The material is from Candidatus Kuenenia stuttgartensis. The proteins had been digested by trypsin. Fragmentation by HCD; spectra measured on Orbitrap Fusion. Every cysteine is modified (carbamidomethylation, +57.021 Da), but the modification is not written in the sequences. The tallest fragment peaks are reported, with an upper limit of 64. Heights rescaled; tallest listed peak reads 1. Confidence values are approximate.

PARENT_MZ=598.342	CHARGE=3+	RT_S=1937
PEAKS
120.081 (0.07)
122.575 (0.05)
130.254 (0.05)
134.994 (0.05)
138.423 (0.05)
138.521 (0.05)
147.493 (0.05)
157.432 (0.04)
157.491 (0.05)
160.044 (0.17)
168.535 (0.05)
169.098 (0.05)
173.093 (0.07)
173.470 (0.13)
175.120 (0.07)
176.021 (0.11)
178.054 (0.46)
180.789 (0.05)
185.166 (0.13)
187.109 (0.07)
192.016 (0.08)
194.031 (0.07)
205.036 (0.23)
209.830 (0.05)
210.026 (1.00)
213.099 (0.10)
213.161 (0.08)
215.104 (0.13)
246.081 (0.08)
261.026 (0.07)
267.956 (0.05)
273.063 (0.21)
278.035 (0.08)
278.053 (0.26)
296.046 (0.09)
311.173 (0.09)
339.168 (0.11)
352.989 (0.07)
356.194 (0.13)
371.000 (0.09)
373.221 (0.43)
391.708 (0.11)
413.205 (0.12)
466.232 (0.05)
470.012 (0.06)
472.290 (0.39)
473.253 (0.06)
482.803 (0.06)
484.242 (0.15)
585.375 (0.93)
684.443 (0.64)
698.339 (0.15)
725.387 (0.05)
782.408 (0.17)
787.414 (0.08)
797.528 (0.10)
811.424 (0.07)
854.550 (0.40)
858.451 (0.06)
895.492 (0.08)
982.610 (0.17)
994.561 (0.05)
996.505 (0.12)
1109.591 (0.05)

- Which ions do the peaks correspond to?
  175.120: y1, 185.166: internal-LV-CO, 187.109: a2, 213.161: internal-LV, 215.104: b2, 356.194: y3-NH3, 373.221: y3, 413.205: internal-DPSL, 472.290: y4, 482.803: y9-H2O²⁺, 484.242: internal-PSLDA, 585.375: y5, 684.443: y6, 698.339: b7, 797.528: y7, 811.424: b8, 854.550: y8, 982.610: y9, 996.505: b10, 1109.591: b11

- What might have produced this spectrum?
  VDPSLDAIQGLVIVPTR
How sure: near certain, 99%

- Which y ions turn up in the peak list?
  y1, y3, y4, y5, y6, y7, y8 and y9.

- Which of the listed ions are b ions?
  b2, b7, b8, b10 and b11.